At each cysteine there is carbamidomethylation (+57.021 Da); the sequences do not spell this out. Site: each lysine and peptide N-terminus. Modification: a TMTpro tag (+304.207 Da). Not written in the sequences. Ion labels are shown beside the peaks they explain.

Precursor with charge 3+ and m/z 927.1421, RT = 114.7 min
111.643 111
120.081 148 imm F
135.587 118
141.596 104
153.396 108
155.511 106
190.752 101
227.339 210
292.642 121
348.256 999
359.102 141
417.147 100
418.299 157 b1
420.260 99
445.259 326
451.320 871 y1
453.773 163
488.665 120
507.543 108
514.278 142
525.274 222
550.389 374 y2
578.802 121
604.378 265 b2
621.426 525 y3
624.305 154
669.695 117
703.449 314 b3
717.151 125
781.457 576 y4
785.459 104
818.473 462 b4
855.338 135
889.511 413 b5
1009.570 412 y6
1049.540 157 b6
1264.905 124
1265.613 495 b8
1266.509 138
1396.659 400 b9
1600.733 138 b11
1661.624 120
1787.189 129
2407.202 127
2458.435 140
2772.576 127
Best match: LWVDACSEMFGGLDICAVK
Posterior probability: 0.99
Molecular formula: C111[13C]14H197N25[15N]4O35S3
Error: +0.2 ppm
Matched intensity: 53%
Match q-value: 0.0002
From protein: Synapsin-2 (Syn2, Q63537)
Protein's organism: Rattus norvegicus
Neutral mass: 2778.404 Da

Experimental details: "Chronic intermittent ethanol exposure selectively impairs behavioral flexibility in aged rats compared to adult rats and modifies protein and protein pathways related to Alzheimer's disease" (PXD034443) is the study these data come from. Sample: Rattus norvegicus. The sample: material: hippocampus; time: aged (70 weeks old at start); tmt mix: ethanol gavage and water gavage rats; fraction: 10. Enzyme: trypsin. Instrument: Q Exactive HF.